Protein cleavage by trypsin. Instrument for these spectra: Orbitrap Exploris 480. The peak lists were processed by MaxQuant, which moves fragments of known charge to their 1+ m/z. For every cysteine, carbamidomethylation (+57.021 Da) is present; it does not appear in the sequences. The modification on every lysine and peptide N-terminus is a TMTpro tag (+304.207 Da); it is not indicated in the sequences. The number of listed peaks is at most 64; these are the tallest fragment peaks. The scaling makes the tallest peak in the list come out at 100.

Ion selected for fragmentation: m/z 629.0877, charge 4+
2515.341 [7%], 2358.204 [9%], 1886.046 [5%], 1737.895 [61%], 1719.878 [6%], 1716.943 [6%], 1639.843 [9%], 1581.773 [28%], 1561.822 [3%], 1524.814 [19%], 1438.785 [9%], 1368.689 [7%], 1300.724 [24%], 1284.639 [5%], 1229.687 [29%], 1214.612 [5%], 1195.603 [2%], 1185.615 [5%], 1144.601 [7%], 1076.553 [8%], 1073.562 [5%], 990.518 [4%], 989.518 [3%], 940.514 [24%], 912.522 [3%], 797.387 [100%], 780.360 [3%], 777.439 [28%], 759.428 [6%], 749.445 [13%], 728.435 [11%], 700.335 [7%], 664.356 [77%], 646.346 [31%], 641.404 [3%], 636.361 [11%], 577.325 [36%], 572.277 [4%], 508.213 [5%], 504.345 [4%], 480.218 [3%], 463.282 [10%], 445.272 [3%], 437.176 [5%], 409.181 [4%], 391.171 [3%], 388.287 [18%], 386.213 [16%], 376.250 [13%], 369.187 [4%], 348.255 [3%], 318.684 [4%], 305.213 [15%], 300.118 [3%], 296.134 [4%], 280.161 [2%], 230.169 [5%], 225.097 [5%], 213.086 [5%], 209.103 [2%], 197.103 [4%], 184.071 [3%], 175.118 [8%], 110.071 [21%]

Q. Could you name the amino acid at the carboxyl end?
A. Arginine (R)

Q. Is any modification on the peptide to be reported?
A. No reportable modification.

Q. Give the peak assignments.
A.
175.118 → y1
386.213 → y3
572.277 → y5
700.335 → y7
797.387 → y8
1229.687 → y9
1300.724 → y10
1524.814 → y12
1639.843 → y13
646.346 → y16+++
376.250 → b1
463.282 → b2
577.325 → b3
664.356 → b4
777.439 → b5
989.518 → b7
1076.553 → b8
1284.639 → b10
1716.943 → b11
369.187 → y3-NH3
780.360 → y8-NH3
1719.878 → y14-NH3
445.272 → b2-H2O
759.428 → b5-H2O
1195.603 → b9-H2O
348.255 → a1
636.361 → a4
749.445 → a5
197.103 → internal SH-CO
209.103 → internal HA
213.086 → internal PD
225.097 → internal SH
296.134 → internal SHA
300.118 → internal PDS
437.176 → internal PDSH
504.345 → internal AK
508.213 → internal PDSHA
641.404 → internal HAK
728.435 → internal SHAK
940.514 → internal PDSHAK
110.071 → imm. H
305.213 → tag ion
990.518 → b7 M+1

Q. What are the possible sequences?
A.
* ASNSLPDSHAKPGAGEPNR (0.99)

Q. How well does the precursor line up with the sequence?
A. Against the calculated m/z of 629.0893, the error is -2.5 ppm.

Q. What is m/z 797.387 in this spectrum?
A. The ion y8 accounts for m/z 797.387: the last 8 residues (PGAGEPNR), charge 1+.

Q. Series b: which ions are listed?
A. b1, b2, b3, b4, b5, b7, b8, b10 and b11.